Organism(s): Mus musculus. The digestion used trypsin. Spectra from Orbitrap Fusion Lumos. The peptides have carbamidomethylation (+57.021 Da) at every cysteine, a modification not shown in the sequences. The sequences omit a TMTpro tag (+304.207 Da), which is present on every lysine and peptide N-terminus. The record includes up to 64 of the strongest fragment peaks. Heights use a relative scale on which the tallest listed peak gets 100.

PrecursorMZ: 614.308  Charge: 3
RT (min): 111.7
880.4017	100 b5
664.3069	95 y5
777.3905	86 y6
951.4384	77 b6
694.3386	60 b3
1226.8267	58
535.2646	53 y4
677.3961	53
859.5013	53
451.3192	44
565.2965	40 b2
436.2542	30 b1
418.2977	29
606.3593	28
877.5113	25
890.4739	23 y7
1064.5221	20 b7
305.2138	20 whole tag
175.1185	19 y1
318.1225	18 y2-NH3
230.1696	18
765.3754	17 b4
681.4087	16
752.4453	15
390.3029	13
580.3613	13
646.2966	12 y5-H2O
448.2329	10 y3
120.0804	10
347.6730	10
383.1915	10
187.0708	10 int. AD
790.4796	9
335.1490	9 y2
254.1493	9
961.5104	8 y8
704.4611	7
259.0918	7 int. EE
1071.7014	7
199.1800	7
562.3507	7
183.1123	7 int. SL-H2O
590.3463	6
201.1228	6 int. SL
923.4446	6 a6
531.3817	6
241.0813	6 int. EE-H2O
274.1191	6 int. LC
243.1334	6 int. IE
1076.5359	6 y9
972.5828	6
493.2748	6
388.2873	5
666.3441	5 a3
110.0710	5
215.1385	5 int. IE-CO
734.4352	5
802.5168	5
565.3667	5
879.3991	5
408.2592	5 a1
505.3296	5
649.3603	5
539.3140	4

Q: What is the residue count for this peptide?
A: Length: 13 residues.

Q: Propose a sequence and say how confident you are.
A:
1. MEEADALIESLCR [secure]

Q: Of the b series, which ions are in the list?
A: b1, b2, b3, b4, b5, b6 and b7.

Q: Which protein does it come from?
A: 26S proteasome non-ATPase regulatory subunit 1 (Psmd1, Q3TXS7), residues 560 to 572.